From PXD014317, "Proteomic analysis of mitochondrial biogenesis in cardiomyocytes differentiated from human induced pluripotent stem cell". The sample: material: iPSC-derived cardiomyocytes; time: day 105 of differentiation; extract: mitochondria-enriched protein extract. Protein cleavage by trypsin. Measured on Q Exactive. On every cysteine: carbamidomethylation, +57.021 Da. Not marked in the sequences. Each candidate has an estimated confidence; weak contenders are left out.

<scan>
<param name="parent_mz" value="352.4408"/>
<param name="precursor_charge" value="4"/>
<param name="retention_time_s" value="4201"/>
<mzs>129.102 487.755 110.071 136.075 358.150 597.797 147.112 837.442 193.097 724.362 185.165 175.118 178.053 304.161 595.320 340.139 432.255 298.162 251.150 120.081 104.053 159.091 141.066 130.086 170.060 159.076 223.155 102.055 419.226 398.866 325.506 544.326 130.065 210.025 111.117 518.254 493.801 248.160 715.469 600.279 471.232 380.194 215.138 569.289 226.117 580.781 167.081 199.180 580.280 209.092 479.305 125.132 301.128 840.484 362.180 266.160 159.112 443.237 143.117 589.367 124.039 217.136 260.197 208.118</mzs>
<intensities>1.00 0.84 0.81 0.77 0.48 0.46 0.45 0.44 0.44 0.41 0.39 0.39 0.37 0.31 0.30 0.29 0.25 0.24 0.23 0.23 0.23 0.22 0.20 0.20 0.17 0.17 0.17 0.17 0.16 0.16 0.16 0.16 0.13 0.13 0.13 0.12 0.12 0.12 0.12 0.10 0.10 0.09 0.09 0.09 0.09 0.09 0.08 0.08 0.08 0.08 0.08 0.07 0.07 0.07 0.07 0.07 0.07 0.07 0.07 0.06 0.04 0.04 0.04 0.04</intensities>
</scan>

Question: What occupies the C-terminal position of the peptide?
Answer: Residue: arginine (R).

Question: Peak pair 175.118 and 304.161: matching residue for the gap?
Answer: The spacing of 129.043 matches glutamate (E), whose residue mass is 129.043.

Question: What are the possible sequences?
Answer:
1) VIGYHLEYKER (prob. 0.99)

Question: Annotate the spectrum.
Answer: y7(2+) = 487.755; imm H = 110.071; imm Y = 136.075; internal-GYH = 358.150; y9(2+) = 597.797; y6 = 837.442; y5 = 724.362; a2 = 185.165; y1 = 175.118; y2 = 304.161; y4 = 595.320; y3 = 432.255; y4(2+) = 298.162; internal-HL = 251.150; internal-HL-CO = 223.155; imm E = 102.055; y6(2+) = 419.226; y9(3+) = 398.866; y7(3+) = 325.506; internal-IGYH = 471.232; internal-HLE = 380.194; y8(2+) = 569.289; internal-YH = 301.128; internal-HLE-H2O = 362.180; y3-NH3(2+) = 208.118

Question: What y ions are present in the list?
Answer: y1, y2, y3, y4, y5, y6, y7, y8 and y9.

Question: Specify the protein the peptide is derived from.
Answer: Titin (TTN, Q8WZ42, Homo sapiens), residues 26545 to 26555 (not unique: other genes encoding it, 1).